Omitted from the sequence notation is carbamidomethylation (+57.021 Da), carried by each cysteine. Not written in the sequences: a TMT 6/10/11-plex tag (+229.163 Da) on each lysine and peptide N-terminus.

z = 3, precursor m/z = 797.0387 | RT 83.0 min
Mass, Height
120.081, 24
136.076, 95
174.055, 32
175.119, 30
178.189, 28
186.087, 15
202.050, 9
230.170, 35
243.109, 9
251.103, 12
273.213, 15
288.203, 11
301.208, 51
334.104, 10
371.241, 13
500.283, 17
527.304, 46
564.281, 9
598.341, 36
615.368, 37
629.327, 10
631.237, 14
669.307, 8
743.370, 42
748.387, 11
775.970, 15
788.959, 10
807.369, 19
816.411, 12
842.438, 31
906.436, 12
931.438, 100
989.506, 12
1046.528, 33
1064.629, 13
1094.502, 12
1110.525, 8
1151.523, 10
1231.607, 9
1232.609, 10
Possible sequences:
#1 APEAW[Dioxidation]DYGQGFVNEEM[Oxidation]IR | 90%
Calculated mass: 2388.0895 Da
Bonds covered: 13 of 17
Protein match: NADH-cytochrome b5 reductase 3 (CYB5R3, P00387)
Position in protein: 242-259
Fragment matches: 120.081 [imm. F], 136.076 [imm. Y], 175.119 [y1], 186.087 [int GQ], 230.170 [cleaved tag], 243.109 [int GQG], 273.213 [a1], 288.203 [y2], 301.208 [b1], 334.104 [int W[Dioxidation]D], 371.241 [y3-CH4SO], 500.283 [y4-CH4SO], 527.304 [b3], 564.281 [y4], 598.341 [b4], 629.327 [y5-CH4SO], 631.237 [int PEAW[Dioxidation]D], 743.370 [y6-CH4SO], 807.369 [y6], 816.411 [b5], 842.438 [y7-CH4SO], 906.436 [y7], 931.438 [b6], 989.506 [y8-CH4SO], 1046.528 [y9-CH4SO], 1094.502 [b7], 1110.525 [y9], 1151.523 [b8], 1231.607 [y11-CH4SO], 1232.609 [y11-CH4SO iso1]

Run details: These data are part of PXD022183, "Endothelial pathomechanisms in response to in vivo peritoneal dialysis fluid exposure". The biological material was derived from Homo sapiens. The proteins had been digested by trypsin. Instrument and fragmentation method: Q Exactive, HCD.